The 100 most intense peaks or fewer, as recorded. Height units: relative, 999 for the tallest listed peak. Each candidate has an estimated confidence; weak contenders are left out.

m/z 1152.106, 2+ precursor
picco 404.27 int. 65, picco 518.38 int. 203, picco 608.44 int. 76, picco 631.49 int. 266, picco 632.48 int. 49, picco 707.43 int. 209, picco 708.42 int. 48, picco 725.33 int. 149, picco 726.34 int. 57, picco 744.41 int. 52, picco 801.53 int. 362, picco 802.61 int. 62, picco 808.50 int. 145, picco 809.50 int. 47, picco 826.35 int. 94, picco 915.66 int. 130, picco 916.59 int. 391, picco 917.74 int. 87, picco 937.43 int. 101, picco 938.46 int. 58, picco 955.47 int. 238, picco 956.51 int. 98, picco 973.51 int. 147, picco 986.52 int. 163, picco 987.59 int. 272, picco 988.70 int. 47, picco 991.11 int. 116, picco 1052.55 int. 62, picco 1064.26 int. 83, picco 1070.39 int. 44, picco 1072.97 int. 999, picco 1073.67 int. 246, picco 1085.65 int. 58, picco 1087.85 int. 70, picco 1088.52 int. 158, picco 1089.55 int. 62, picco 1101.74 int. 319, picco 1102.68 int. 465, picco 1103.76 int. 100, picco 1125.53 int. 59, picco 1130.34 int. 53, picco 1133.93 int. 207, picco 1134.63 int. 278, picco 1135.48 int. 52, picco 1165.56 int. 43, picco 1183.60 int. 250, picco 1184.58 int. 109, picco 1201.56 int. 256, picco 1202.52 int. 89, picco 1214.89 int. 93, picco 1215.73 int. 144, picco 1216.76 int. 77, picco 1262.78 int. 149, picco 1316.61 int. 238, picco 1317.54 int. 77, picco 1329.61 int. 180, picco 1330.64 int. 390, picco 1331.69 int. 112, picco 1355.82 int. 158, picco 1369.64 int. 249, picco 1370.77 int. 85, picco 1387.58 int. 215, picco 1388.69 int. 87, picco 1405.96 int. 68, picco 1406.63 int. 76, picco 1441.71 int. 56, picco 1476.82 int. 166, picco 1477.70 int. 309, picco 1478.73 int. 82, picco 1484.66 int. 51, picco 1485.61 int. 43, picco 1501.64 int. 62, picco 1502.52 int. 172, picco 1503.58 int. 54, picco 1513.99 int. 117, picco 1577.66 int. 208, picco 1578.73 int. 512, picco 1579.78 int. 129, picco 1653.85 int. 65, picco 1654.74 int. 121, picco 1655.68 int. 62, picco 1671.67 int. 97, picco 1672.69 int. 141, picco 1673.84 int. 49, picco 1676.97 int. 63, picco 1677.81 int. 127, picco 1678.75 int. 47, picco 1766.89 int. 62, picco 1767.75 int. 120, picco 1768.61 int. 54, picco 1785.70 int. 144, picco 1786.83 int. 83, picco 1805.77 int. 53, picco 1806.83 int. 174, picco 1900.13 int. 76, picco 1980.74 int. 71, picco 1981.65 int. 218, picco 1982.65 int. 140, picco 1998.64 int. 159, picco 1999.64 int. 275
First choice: GTPQIEVTFDIDAN(+0.98)GILNVSAK
ID confidence: probable, 90%
Calculated mass: 2302.1693 Da; Intensity explained: 64%; Backbone bonds with an ion: 15 of 21; Order not fixed by the main ion series: G1-T2, P3-I5, V19-K22
Annotation: y4 = 404.27; y5 = 518.38; y6 = 631.49; y7 = 744.41; y8 = 801.53; y9 = 916.59; y10 = 987.59; y11 = 1102.68; y12 = 1215.73; y13 = 1330.64; y14 = 1477.70; y15 = 1578.73; y16 = 1677.81; y17 = 1806.83; y20^2 = 1072.97; b7 = 725.33; b8 = 826.35; b9 = 973.51; b10 = 1088.52; b11 = 1201.56; b12 = 1316.61; b13 = 1387.58; b14 = 1502.52; b16 = 1672.69; b18 = 1900.13; y11-NH3 = 1085.65; y20-H2O^2 = 1064.26; b7-H2O = 707.43; b8-H2O = 808.50; b9-H2O = 955.47; b10-H2O = 1070.39; b11-H2O = 1183.60; b13-H2O = 1369.64; b14-H2O = 1484.66; b16-H2O = 1654.74; b17-H2O = 1767.75; y6 13C = 632.48; b7 13C = 726.34; y8 13C = 802.61; y9 13C = 917.74; y10 13C = 988.70; b10 13C = 1089.55; y11 13C = 1103.76; b11 13C = 1202.52; y12 13C = 1216.76; b12 13C = 1317.54; y13 13C = 1331.69; b13-H2O 13C = 1370.77; b13 13C = 1388.69; y14 13C = 1478.73; b14 13C = 1503.58; y15 13C = 1579.78; b16 13C = 1673.84; y16 13C = 1678.75; b17-H2O 13C = 1768.61

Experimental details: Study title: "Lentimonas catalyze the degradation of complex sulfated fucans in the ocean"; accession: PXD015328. Experimental condition: organism: Lentimonas sp; material: cells; extract: soluble proteins, in-gel tryptic digest. Peptides were produced with trypsin as the protease. Instrument: LTQ Orbitrap, CID. Fragments were measured at unit resolution, so match them within 0.5 m/z.